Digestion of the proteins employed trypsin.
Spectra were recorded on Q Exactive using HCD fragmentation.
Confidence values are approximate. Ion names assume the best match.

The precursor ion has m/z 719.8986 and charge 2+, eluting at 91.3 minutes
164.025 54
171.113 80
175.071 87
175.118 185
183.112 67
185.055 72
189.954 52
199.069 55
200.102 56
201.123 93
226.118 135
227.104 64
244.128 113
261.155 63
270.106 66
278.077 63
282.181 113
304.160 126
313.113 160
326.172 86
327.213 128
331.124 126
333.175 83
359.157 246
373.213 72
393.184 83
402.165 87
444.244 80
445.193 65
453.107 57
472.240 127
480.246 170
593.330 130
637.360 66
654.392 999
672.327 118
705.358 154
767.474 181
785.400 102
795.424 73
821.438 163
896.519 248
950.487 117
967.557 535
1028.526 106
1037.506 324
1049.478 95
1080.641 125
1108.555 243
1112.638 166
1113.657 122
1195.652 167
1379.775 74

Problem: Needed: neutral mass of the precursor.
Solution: Neutral mass: 1437.783 Da; formula: (m/z − 1.00728) × 2.

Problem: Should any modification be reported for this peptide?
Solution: Modifications to report: none.

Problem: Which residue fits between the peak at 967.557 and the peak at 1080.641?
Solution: Subtraction gives 113.084, which matches the residue mass of leucine or isoleucine (L/I) (113.084).

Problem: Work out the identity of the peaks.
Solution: 175.118 (y1), 654.392 (y6), 767.474 (y7), 896.519 (y8), 967.557 (y9), 1080.641 (y10), 1195.652 (y11), 244.128 (b2), 359.157 (b3), 472.240 (b4), 672.327 (b6), 785.400 (b7), 637.360 (y6-NH3), 226.118 (b2-H2O), 227.104 (b2-NH3), 444.244 (a4)

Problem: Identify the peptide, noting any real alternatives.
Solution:
- DKDIAEIPPLTAR (confidence 99%)